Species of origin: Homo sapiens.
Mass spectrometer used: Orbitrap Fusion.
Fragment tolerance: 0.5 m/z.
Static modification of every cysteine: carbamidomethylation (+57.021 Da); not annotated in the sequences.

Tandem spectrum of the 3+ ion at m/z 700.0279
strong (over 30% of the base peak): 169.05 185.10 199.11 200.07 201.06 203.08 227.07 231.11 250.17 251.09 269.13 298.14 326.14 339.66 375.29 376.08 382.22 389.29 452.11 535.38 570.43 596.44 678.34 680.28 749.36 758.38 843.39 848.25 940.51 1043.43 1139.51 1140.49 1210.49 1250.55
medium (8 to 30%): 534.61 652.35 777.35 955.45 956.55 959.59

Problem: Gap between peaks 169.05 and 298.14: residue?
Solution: The residue mass of glutamate (E) is 129.04, which matches the gap of 129.09.

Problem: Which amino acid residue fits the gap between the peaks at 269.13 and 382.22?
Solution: Delta = 113.09; match: leucine or isoleucine (L/I) (residue mass 113.08).

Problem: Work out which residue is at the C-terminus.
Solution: Asparagine, written N.

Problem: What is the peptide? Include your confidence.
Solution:
* APEVSQHVYQAYETILK[Label:13C(6)15N(2)]N (prob. 99%)

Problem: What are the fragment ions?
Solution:
269.13	y2 +K[Label:13C(6)15N(2)]N
382.22	y3 +L
596.44	y5 +TI
959.59	y8 +AYE
1250.55	y10 +YQ
169.05	b2 +AP
298.14	b3 +E
749.36	b7
375.29	b7^2+
848.25	b8 +V
1139.51	b10 +YQ
570.43	b10^2+
1210.49	b11 +A
1140.49	b10 13C

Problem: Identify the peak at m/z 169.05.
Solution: Identity of m/z 169.05: b2 - the first 2 residues (AP), charge 1+.

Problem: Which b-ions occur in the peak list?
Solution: b2, b3, b7, b8, b10 and b11.

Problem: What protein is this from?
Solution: AP-1 complex subunit beta-1 (AP1B1, Q10567), residues 932 to 949.